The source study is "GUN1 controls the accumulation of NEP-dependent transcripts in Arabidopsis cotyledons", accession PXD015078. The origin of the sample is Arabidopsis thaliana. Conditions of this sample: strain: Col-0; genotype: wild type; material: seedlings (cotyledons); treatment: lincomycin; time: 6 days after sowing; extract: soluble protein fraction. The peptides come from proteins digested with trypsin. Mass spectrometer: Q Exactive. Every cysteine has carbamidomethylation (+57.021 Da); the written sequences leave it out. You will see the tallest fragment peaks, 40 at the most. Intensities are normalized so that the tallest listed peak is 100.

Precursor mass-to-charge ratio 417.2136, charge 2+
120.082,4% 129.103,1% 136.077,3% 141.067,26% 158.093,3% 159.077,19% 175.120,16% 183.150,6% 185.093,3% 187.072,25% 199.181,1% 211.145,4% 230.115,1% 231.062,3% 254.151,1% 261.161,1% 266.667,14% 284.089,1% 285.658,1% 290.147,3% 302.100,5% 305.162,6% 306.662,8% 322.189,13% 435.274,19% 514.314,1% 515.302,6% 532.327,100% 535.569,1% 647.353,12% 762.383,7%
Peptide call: ADDPLFR
Chance of being right: 99%
Could also be: none found
Mods: none
Molecular formula: C37H56N10O12
Matched intensity: 84%
Cleavages seen: 6 of 6
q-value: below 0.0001
Order not fixed by the main ion series: none
Peak annotations: 532.327: y4, 187.072: b2, 435.274: y3, 159.077: a2, 175.120: y1, 266.667: y4++, 322.189: y2, 647.353: y5, 762.383: y6, 183.150: int. PL-CO, 515.302: y4-NH3, 305.162: y2-NH3, 302.100: b3, 211.145: int. PL, 120.082: F immonium, 158.093: y1-NH3, 231.062: int. DD, 514.314: y4-H2O, 284.089: b3-H2O, 261.161: int. LF